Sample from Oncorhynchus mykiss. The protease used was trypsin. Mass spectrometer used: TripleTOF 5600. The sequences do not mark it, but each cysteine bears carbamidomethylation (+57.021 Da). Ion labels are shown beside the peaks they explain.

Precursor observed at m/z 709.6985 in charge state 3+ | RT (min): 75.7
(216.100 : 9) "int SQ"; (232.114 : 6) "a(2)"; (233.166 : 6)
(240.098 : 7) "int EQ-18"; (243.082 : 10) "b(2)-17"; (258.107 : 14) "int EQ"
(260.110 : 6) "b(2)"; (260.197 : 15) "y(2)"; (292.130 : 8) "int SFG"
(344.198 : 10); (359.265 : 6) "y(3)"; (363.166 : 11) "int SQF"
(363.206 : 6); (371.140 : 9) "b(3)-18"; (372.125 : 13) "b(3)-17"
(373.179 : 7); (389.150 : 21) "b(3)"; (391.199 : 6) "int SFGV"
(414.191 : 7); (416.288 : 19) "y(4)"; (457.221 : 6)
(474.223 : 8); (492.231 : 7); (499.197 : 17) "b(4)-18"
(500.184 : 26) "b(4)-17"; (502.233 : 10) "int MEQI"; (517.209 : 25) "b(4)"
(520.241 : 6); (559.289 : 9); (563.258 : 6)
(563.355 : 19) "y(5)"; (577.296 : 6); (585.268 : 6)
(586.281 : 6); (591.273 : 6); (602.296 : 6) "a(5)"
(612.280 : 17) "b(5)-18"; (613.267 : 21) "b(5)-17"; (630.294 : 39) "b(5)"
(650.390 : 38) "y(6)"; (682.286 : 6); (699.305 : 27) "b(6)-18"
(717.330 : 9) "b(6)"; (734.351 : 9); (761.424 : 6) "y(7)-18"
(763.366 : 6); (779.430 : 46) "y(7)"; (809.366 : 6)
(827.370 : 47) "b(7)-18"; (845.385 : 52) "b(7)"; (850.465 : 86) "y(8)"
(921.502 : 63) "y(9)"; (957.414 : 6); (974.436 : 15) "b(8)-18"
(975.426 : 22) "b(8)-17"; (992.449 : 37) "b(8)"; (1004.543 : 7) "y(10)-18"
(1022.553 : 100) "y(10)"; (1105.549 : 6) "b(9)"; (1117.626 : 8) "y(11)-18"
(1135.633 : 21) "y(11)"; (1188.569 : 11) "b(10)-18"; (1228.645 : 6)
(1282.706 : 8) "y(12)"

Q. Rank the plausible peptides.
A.
* QMEQISQFLTAAESFGVIK (confidence 99%)

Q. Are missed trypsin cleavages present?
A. Missed cleavages: none.

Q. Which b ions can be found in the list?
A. b2, b3, b4, b5, b6, b7, b8 and b9.